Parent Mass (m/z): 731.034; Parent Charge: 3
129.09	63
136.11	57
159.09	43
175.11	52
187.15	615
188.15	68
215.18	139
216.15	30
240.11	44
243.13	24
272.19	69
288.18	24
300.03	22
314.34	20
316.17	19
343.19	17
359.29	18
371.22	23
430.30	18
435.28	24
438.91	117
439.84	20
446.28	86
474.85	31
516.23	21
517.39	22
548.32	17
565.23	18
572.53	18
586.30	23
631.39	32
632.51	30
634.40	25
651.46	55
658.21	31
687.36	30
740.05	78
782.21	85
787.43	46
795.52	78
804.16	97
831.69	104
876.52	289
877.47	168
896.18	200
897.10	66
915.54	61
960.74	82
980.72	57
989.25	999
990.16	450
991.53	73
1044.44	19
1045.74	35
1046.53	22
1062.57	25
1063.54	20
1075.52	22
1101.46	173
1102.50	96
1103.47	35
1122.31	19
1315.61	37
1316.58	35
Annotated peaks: y1 = 175.11, a2 = 187.15, b2 = 215.18, b3 = 272.19, y2 = 288.18, y3 = 435.28, y7++ = 438.91, y5-NH3 = 634.40, y5 = 651.46, y13++ = 782.21, y14++ = 831.69, y7 = 876.52, y7 isotope = 877.47, y15++ = 896.18, y16++ = 960.74, y17++ = 989.25, y8 = 991.53, y18++ = 1045.74, y9 = 1062.57, y9 isotope = 1063.54, b12 = 1315.61, b12 isotope = 1316.58
Peptide: TLGEEVTRDQADPQCLFLR
Assignment confidence: very high, 99%
Modified residues: none
Elemental formula: C93H151N27O32S
Share of listed intensity explained: 60%
Cleavages seen: 13 of 18
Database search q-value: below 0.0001
Source protein: Spectrin beta chain (Sptbn2, Q68FG2)
Organism: Mus musculus

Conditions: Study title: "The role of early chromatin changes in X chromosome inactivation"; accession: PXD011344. Sampled organism(s): Mus musculus. Nuclear extracts, anti-FLAG M2 magnetic bead IP, on-bead trypsin/LysC digestion, C18 StageTip desalting; nano-LC on 50 cm C18 column, 100 min gradient, Orbitrap Fusion with HCD fragmentation and ion trap MS2; label-free quantification. Experimental condition: strain: TX1072 female embryonic stem cell line or derived clone; material: embryonic stem cell nuclear extract; extract: anti-FLAG immunoprecipitation, on-bead digest. Protease for the digest: trypsin. Spectra from Orbitrap Fusion, fragmentation method HCD. The fragment scans are low resolution (about ±0.5 m/z).